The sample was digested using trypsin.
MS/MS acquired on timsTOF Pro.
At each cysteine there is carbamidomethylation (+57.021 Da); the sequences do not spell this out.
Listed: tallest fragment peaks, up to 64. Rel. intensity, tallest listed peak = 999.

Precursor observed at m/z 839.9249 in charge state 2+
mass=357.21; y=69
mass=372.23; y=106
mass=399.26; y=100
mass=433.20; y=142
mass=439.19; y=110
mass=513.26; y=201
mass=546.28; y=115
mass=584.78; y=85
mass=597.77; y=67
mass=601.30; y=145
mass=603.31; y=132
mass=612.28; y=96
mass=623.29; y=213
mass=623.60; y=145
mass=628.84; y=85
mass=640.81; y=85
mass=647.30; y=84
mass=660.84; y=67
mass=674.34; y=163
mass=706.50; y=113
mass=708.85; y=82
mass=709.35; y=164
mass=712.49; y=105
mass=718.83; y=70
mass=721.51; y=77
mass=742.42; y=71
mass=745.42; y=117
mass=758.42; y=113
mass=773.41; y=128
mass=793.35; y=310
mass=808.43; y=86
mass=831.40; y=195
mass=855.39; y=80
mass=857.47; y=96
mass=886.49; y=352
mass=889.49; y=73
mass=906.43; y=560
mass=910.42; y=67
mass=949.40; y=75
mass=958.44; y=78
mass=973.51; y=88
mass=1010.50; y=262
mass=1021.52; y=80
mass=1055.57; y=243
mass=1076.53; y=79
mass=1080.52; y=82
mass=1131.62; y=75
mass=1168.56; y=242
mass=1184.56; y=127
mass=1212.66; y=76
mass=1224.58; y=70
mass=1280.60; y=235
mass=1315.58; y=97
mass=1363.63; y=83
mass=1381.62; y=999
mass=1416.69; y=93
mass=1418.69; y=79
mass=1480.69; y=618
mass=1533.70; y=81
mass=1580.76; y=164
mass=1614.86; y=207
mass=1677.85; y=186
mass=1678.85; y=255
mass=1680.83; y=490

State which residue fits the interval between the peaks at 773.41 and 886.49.
The distance between the peaks is 113.08, which fits the residue mass of leucine or isoleucine (L/I), 113.08.

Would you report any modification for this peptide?
Yes. To report: oxidation on M6.

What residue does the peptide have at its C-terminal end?
Lysine, written K.

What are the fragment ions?
mz,ion
399.26,b4
433.20,y4
546.28,y5
603.31,b6
612.28,y11^2+
640.81,y12^2+
745.42,a8
773.41,b8
793.35,y7
831.40,prec-NH3^2+
886.49,b9
906.43,y8
1076.53,y10
1280.60,y12
1363.63,y13-H2O
1381.62,y13
1480.69,y14

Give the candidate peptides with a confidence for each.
{"VVVTGM(ox)GIISCLGNDK": "99%"}

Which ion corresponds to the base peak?
For m/z 1381.62, the assignment is y13: the last 13 residues (TGMGIISCLGNDK), charge 1+.

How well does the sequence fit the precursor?
The m/z should be 839.9288 in theory, so the error is -4.6 ppm.

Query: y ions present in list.
y4, y5, y7, y8, y10, y11, y12, y13 and y14.